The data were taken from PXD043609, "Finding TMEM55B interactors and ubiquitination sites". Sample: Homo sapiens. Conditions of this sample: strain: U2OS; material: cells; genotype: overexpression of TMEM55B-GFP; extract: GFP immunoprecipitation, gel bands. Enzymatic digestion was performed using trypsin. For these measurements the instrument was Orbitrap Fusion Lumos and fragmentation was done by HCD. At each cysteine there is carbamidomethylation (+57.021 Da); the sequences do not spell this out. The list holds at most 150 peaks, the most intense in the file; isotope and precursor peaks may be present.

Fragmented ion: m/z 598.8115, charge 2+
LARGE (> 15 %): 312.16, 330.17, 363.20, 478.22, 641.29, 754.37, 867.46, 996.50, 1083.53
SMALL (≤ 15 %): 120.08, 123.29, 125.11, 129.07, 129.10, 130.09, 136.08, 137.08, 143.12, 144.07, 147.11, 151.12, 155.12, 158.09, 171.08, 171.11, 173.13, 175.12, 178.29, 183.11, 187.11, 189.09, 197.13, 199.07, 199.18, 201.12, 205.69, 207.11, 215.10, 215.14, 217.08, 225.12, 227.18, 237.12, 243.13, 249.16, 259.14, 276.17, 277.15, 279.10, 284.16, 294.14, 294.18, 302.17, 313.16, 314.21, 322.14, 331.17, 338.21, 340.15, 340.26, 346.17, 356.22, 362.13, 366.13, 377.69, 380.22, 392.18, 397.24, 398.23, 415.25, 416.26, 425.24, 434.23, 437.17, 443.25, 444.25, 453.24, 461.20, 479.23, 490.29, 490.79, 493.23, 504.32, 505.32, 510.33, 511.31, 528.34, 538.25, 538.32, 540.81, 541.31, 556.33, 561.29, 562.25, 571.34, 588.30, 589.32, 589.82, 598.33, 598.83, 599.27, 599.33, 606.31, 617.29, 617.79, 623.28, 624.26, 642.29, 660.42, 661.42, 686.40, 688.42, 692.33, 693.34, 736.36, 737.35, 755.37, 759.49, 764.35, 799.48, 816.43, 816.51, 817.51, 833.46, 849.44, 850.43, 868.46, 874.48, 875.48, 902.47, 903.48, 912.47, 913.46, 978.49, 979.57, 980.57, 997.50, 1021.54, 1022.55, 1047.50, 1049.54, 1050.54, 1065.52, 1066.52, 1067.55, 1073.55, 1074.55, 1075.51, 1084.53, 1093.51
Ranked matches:
1) LSEILYDSTR - 99%
Elemental formula: C52H85N13O19
Monoisotopic mass: 1195.6085 Da
Explained intensity: 84%
Bond coverage: 9 of 9
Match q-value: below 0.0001
Protein: Teneurin-3 (TENM3, Q9P273)
Neutral mass: 1195.608 Da
Order taken from the database: none
Peak assignments:
- 136.08: Y immonium
- 137.08: Y immonium isotope
- 158.09: y1-NH3
- 171.08: internal ST-H2O
- 173.13: a2
- 175.12: y1
- 183.11: b2-H2O
- 189.09: internal ST
- 199.07: internal SE-H2O
- 199.18: internal IL-CO
- 201.12: b2
- 215.14: internal EI-CO
- 217.08: internal SE
- 225.12: internal EI-H2O
- 227.18: internal IL
- 243.13: internal EI
- 249.16: internal LY-CO
- 259.14: y2-NH3
- 276.17: y2
- 277.15: internal LY
- 279.10: internal YD
- 302.17: a3
- 312.16: b3-H2O
- 313.16: b3-H2O isotope
- 330.17: b3
- 331.17: b3 isotope
- 338.21: internal EIL-H2O
- 346.17: y3-NH3
- 356.22: internal EIL
- 363.20: y3
- 366.13: internal YDS
- 377.69: y6^2
- 392.18: internal LYD
- 415.25: a4
- 416.26: a4 isotope
- 425.24: b4-H2O
- 434.23: y7^2
- 443.25: b4
- 444.25: b4 isotope
- 461.20: y4-NH3
- 478.22: y4
- 479.23: y4 isotope
- 528.34: a5
- 538.32: b5-H2O
- 556.33: b5
- 623.28: y5-H2O
- 624.26: y5-NH3
- 641.29: y5
- 642.29: y5 isotope
- 736.36: y6-H2O
- 737.35: y6-NH3
- 754.37: y6
- 755.37: y6 isotope
- 849.44: y7-H2O
- 850.43: y7-NH3
- 867.46: y7
- 868.46: y7 isotope
- 978.49: y8-H2O
- 996.50: y8
- 997.50: y8 isotope
- 1065.52: y9-H2O
- 1066.52: y9-H2O isotope
- 1083.53: y9
- 1084.53: y9 isotope